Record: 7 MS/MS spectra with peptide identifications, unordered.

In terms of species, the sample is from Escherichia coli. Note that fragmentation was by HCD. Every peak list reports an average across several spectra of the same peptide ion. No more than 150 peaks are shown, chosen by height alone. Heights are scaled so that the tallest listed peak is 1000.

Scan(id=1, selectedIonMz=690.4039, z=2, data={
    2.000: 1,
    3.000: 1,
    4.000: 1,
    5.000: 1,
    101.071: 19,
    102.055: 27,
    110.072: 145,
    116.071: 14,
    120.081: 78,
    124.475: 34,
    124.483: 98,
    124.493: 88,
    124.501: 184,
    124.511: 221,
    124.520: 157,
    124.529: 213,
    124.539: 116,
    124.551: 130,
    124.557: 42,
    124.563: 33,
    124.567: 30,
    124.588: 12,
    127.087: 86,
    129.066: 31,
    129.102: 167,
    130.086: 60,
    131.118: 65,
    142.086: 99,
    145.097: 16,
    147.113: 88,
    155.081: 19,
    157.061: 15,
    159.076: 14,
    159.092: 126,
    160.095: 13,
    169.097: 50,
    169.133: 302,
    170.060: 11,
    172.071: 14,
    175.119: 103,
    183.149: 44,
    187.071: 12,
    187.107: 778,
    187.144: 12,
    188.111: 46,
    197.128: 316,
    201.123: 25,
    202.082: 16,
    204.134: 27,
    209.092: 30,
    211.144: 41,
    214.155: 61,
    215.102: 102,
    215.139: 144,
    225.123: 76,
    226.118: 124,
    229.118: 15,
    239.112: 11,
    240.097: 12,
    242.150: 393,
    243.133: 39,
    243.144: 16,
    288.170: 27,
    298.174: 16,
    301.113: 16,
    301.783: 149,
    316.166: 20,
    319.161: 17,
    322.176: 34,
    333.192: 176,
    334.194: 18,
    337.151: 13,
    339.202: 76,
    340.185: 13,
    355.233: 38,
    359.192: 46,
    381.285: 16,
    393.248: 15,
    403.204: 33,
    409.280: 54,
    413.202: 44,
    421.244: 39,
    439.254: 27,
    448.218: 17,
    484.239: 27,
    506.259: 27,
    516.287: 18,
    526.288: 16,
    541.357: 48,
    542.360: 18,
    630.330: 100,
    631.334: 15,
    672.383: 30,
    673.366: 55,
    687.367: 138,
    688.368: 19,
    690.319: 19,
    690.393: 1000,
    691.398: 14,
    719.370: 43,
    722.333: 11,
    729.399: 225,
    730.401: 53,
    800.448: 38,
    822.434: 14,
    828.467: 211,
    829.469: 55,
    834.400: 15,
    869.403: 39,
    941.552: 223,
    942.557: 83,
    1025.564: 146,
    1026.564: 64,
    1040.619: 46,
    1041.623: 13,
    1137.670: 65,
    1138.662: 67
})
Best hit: ELPVLVVNLNNR
Estimated confidence: 99%
Peak labels:
y1 +R	175.119
y3 +NN	403.204
y4 +L	516.287
y5 +N	630.330
y6 +V	729.399
y7 +V	828.467
y8 +L	941.552
y9 +V	1040.619
y10 +P	1137.670
b2 +EL	243.133
b3 +P	340.185
b4 +V	439.254
b2-H2O	225.123
b3-H2O	322.176
b4-H2O	421.244
a1	102.055
a2	215.139
precursor^2	690.393
y5+i	631.334
y6+i	730.401
y7+i	829.469
y8+i	942.557
y9+i	1041.623
y10+i	1138.662

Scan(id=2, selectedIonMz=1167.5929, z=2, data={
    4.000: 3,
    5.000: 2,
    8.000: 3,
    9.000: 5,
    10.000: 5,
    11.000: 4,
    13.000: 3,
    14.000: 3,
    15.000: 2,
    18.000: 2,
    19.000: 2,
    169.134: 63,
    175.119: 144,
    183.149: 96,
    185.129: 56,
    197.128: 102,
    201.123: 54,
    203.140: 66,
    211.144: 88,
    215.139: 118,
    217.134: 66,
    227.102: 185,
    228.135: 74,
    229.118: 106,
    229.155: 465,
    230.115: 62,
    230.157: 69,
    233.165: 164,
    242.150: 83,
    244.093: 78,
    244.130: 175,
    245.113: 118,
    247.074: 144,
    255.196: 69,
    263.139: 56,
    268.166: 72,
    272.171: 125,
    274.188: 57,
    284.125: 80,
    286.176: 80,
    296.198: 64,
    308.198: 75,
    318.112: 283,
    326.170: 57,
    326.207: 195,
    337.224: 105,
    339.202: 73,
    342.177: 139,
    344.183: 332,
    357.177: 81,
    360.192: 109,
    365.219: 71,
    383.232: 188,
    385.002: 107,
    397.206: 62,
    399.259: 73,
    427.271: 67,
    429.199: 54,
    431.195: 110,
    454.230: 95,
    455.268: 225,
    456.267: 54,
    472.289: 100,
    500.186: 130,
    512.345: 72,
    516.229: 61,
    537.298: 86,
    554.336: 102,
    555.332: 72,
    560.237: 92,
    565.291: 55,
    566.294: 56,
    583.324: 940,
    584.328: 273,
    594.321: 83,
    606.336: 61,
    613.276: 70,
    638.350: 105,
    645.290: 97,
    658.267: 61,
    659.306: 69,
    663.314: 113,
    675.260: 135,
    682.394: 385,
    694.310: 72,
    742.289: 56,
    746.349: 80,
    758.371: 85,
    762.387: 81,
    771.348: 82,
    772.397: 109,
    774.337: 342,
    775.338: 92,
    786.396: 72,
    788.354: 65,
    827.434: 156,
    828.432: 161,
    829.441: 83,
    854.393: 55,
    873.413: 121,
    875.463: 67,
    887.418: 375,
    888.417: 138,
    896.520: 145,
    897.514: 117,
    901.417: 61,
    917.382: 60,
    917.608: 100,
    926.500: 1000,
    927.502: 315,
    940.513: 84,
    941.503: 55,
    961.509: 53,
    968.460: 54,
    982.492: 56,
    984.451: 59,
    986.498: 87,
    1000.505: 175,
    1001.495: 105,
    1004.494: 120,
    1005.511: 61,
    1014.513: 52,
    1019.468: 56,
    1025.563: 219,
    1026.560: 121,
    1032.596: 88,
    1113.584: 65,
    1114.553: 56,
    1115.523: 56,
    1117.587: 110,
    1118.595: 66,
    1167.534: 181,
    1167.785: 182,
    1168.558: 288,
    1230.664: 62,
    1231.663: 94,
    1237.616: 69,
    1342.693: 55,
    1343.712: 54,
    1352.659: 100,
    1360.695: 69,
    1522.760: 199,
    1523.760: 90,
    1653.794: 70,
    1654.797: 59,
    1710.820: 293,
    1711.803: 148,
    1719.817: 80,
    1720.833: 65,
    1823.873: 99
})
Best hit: DMALEDVLIITGELDENLFLA
Estimated confidence: 90%
Peak labels:
y2 +LA	203.140
b2 +DM	247.074
b3 +A	318.112
b4 +L	431.195
b5 +E	560.237
b6 +D	675.260
b7 +V	774.337
b8 +L	887.418
b9 +I	1000.505
b10 +I	1113.584
y2-H2O	185.129
b9-H2O	982.492
b7+i	775.338
b8+i	888.417
b9+i	1001.495

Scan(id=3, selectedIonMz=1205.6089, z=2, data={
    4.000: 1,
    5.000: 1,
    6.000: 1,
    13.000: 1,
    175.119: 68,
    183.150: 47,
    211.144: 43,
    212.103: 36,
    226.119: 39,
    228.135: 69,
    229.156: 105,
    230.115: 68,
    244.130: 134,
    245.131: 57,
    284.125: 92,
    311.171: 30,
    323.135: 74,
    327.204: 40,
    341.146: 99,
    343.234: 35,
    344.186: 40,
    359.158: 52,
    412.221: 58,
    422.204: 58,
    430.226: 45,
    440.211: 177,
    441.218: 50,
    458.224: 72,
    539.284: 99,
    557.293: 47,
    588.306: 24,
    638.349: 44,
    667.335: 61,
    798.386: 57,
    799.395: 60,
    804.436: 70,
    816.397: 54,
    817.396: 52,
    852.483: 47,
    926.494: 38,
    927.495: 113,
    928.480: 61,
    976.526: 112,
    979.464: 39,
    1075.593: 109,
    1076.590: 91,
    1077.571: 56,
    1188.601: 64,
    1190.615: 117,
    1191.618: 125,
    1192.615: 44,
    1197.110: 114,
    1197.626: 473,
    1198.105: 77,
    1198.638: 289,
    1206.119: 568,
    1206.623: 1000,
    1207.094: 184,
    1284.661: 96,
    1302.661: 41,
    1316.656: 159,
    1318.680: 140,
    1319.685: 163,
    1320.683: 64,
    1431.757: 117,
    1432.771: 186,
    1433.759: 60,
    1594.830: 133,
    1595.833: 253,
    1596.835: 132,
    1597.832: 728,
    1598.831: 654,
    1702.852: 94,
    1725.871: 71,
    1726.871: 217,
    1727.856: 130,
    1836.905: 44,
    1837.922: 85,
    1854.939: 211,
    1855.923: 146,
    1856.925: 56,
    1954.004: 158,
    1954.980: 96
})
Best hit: EGATVVQMYLQDVTASMSRPVK
Estimated confidence: 99%
Peak labels:
y3 +PVK	343.234
y7	804.436
y9 +TA	976.526
y10 +V	1075.593
y11 +D	1190.615
y12 +Q	1318.680
y13 +L	1431.757
y14 +Y	1594.830
y15 +M	1725.871
b4	359.158
b5 +V	458.224
b6 +V	557.293
b8 +QM	816.397
b9 +Y	979.464
y2-NH3	229.156
y16-NH3	1836.905
b4-H2O	341.146
b5-H2O	440.211
b6-H2O	539.284
b7-H2O	667.335
b8-H2O	798.386
a3	230.115
a5	430.226
precursor-NH3^2	1197.110
internal VVQ	327.204
b5-H2O+i	441.218
b8+i	817.396
y10+i	1076.590
y11+i	1191.618
y11+2i	1192.615
y12+i	1319.685
y12+2i	1320.683
y13+i	1432.771
y13+2i	1433.759
y14+i	1595.833
y14+2i	1596.835
y16-NH3+i	1837.922

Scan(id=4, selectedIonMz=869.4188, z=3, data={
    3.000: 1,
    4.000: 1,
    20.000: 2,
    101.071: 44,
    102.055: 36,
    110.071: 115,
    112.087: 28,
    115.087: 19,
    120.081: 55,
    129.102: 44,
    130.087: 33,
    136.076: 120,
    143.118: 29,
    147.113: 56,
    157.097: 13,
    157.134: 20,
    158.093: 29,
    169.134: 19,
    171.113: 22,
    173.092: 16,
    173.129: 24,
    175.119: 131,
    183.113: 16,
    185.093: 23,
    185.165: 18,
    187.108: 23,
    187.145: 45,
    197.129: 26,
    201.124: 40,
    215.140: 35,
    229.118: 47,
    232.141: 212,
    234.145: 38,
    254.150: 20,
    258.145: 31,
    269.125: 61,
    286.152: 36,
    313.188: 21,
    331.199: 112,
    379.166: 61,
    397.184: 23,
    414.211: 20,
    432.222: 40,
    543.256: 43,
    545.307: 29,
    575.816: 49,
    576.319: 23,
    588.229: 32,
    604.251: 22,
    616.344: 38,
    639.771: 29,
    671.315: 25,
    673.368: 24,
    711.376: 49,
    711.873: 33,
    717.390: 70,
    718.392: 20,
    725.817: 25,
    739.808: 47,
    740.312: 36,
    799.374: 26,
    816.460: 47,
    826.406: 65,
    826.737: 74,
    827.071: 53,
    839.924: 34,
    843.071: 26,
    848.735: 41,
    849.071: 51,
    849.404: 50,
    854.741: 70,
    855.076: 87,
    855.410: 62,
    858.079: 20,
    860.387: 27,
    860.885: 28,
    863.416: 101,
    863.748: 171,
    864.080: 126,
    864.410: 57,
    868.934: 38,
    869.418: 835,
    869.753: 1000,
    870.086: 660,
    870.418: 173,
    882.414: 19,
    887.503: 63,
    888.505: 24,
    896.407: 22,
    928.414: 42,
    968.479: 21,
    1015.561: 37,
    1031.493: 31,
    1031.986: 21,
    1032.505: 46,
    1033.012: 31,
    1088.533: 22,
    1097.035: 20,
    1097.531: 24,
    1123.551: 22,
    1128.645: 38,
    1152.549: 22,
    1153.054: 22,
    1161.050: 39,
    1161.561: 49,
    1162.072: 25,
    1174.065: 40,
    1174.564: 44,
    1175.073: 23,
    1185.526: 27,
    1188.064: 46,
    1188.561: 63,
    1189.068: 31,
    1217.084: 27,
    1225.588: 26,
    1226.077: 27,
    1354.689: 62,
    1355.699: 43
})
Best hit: ERQEQQEQEAAELQAVTAIAEGR, carrying a sodium ion in place of a proton (+21.982 Da) at an undetermined site
Estimated confidence: 99%
Peak labels:
y1 +R	175.119
y2 +G	232.141
y4 +AE	432.222
y5 +I	545.307
y6 +A	616.344
y7 +T	717.390
y8 +V	816.460
y9 +A	887.503
y10 +Q	1015.561
y11 +L	1128.645
y16^2	839.924
y18^2 +QE	968.479
y19^2 +Q	1032.505
y20^2 +E	1097.035
y21^2 +Q	1161.050
y22^3 +R	826.406
b2 +ER	286.152
b3 +Q	414.211
b4 +E	543.256
b5 +Q	671.315
b6 +Q	799.374
b7 +E	928.414
b9^2 +QE[Cation:Na]	604.251
b10^2 +A	639.771
b12^2 +AE	739.808
b14^2 +LQ	860.387
b18^2	1031.493
b20^2 +IA	1123.551
b21^2 +E	1188.064
y1-NH3	158.093
y20-NH3^2	1088.533
y21-NH3^2	1152.549
b2-NH3	269.125
b3-NH3	397.184
a1	102.055
precursor-H2O^3	863.416
precursor^3	869.418
internal AV-CO	143.118
internal AV	171.113
internal TA	173.092
internal VT-CO	173.129
internal VT-H2O	183.113
internal VT	201.124
internal LQA	313.188
immonium Q	101.071
immonium R-NH3	112.087
y7+i	718.392
b12^2+i	740.312
y22^3+i	826.737
y22^3+2i	827.071
b14^2+i	860.885
precursor-H2O^3+i	863.748
precursor-H2O^3+2i	864.080
precursor-H2O^3+3i	864.410
precursor^3+i	869.753
precursor^3+2i	870.086
precursor^3+3i	870.418
y9+i	888.505
b18^2+i	1031.986
y19^2+i	1033.012
y20^2+i	1097.531
y21-NH3^2+i	1153.054
y21^2+i	1161.561
y21^2+2i	1162.072
b21^2+i	1188.561
b21^2+2i	1189.068

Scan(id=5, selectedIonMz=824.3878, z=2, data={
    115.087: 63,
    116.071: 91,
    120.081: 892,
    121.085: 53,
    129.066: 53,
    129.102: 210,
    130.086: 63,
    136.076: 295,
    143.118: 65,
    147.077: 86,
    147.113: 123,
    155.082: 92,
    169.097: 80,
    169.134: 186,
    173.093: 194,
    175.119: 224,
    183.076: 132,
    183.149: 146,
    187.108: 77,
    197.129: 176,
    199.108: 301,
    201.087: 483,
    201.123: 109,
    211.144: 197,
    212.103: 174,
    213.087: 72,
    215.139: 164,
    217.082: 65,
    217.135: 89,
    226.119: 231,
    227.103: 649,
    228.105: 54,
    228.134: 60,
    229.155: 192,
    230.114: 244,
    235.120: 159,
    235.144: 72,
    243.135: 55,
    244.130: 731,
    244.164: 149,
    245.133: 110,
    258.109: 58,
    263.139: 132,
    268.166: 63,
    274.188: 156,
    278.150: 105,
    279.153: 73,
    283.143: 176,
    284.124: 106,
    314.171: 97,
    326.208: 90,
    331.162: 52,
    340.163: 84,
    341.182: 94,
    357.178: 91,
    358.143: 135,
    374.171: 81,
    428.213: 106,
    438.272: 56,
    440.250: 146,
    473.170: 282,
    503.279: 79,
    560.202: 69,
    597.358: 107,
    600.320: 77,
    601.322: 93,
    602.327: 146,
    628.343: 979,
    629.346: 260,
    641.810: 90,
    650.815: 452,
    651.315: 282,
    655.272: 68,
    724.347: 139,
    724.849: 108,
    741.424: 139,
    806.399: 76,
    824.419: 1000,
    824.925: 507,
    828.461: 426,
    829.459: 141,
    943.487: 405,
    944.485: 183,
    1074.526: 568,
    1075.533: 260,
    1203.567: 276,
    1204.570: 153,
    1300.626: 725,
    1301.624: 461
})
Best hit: EAFPEMDSLPQEVR
Estimated confidence: 99%
Peak labels:
y1 +R	175.119
y2 +V	274.188
y5 +PQE	628.343
y6 +L	741.424
y7 +S	828.461
y8 +D	943.487
y9 +M	1074.526
y10 +E	1203.567
y11 +P	1300.626
y11^2	650.815
y12^2 +F	724.347
b2 +EA	201.087
y11-H2O^2	641.810
b2-H2O	183.076
a2	173.093
internal LP-CO	183.149
internal PE-CO	199.108
internal SL	201.123
internal LP	211.144
internal FP-CO	217.135
internal PQ	226.119
internal PE	227.103
internal QE-CO	230.114
internal FP	245.133
internal QE	258.109
internal QEV	357.178
internal PEM	358.143
internal FPE	374.171
internal PEMD	473.170
internal PEMDS	560.202
immonium F	120.081
immonium F+i	121.085
internal PE+i	228.105
y5+i	629.346
y11^2+i	651.315
y12^2+i	724.849
y7+i	829.459
y8+i	944.485
y9+i	1075.533
y10+i	1204.570
y11+i	1301.624

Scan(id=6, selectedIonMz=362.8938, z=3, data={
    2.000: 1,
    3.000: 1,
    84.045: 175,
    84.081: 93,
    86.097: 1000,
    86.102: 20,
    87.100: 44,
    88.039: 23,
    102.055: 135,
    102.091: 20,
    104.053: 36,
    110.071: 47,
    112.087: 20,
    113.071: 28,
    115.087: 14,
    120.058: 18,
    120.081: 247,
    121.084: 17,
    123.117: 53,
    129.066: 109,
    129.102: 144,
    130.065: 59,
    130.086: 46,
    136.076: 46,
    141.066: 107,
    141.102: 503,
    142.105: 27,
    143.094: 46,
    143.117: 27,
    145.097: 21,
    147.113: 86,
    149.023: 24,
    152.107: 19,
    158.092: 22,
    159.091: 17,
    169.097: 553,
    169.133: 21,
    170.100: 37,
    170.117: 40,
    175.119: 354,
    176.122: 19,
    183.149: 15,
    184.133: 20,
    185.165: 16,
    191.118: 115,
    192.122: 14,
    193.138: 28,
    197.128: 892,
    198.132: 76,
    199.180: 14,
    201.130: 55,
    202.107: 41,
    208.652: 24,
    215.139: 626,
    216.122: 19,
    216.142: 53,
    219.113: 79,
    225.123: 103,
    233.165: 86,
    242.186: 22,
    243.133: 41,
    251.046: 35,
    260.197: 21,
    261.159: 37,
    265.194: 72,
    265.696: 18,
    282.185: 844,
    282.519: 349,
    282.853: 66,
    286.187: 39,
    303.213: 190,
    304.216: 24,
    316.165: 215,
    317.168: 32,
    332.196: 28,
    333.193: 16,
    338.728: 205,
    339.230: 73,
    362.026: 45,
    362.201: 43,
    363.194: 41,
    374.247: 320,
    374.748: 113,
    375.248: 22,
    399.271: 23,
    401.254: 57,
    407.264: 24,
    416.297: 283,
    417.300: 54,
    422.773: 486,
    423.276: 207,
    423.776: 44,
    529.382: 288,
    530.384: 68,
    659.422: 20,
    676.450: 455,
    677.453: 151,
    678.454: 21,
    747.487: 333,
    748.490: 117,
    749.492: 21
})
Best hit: ELPAFIIKR
Estimated confidence: 99%
Peak labels:
y1 +R	175.119
y2 +K	303.213
y3 +I	416.297
y3^2	208.652
y4 +I	529.382
y4^2	265.194
y5 +F	676.450
y5^2	338.728
y6 +A	747.487
y6^2	374.247
y7^2 +P	422.773
y7^3	282.185
b2 +EL	243.133
y1-NH3	158.092
y2-NH3	286.187
y3-NH3	399.271
y5-NH3	659.422
b2-H2O	225.123
a1	102.055
a2	215.139
internal PA-CO	141.102
internal PA	169.097
internal AF-CO	191.118
internal AF	219.113
internal FI-CO	233.165
internal IK	242.186
internal FI	261.159
internal PAF	316.165
internal AFI	332.196
immonium E-H2O	84.045
immonium K-NH3	84.081
immonium L/I	86.097
immonium R-NH3	112.087
immonium F	120.081
immonium L/I+i	87.100
immonium F+i	121.084
internal PA-CO+i	142.105
internal PA+i	170.100
y1+i	176.122
internal AF-CO+i	192.122
a2+i	216.142
y4^2+i	265.696
y7^3+i	282.519
y7^3+2i	282.853
y2+i	304.216
internal PAF+i	317.168
y5^2+i	339.230
y6^2+i	374.748
y6^2+2i	375.248
y3+i	417.300
y7^2+i	423.276
y7^2+2i	423.776
y4+i	530.384
y5+i	677.453
y5+2i	678.454
y6+i	748.490
y6+2i	749.492

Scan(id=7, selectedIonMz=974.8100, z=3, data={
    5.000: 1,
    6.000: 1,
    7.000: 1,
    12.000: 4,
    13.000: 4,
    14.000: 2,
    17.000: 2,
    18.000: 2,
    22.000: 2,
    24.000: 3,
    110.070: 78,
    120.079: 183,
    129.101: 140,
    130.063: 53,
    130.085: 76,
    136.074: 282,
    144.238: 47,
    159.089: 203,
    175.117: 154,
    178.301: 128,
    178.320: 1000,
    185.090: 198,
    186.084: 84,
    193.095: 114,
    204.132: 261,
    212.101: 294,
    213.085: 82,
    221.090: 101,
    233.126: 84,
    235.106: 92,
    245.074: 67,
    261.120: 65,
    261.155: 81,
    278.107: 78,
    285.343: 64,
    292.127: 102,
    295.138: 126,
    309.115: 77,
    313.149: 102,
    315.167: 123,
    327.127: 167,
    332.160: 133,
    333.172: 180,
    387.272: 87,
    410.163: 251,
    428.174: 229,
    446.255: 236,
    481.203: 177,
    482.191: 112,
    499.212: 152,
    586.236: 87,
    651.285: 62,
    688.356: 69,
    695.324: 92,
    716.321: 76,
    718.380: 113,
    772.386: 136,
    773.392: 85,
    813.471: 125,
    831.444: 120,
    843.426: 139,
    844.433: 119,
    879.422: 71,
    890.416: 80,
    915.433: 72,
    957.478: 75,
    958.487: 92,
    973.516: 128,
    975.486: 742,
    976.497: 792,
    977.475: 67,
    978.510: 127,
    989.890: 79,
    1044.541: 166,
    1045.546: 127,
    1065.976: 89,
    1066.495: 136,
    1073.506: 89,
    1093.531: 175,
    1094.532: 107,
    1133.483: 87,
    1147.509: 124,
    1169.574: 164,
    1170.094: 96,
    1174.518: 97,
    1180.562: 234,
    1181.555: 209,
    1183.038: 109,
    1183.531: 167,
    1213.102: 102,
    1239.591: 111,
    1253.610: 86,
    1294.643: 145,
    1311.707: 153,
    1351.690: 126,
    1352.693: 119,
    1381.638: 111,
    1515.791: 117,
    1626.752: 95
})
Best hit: DPNTASPYASYLQYGHIAGIDEILEGK
Estimated confidence: 90%
Peak labels:
y2 +GK	204.132
y3 +E	333.172
y4 +L	446.255
y10	1044.541
y13 +GHI	1351.690
b2 +DP	213.085
b3 +N	327.127
b4 +T	428.174
b5 +A	499.212
b6 +S	586.236
y1-H2O	129.101
y1-NH3	130.085
y3-H2O	315.167
y23-NH3^2	1239.591
b3-H2O	309.115
b4-H2O	410.163
b5-H2O	481.203
b5-NH3	482.191
a2	185.090
internal PNT-H2O	295.138
internal PNT	313.149
internal PYA	332.160
internal PYASYL	695.324
immonium H	110.070
immonium Y	136.074
y10+i	1045.546
y13+i	1352.693